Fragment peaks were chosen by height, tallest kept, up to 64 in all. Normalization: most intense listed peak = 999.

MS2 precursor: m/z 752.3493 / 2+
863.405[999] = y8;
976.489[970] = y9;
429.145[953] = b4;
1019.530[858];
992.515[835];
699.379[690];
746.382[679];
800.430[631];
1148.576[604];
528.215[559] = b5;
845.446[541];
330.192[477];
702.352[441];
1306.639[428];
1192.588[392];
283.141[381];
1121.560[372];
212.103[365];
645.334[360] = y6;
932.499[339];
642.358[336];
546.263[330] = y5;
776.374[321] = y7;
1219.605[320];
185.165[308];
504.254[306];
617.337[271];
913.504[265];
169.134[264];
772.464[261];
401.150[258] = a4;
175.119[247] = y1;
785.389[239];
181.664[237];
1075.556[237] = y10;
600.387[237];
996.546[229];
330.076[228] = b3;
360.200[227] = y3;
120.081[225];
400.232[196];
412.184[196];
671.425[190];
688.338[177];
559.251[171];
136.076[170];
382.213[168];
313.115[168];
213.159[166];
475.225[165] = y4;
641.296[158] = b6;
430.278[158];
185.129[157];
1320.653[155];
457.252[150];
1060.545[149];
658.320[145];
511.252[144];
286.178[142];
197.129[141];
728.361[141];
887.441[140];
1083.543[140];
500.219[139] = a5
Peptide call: C[Pyro-carbamidomethyl]GEVVLSMVADNAR (moderate)
Observed mass: 1502.684 Da

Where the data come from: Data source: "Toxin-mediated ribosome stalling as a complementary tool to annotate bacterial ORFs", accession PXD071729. The sample was obtained from Mycobacterium tuberculosis H37Rv. The sample was digested using trypsin. Instrument = Orbitrap Eclipse.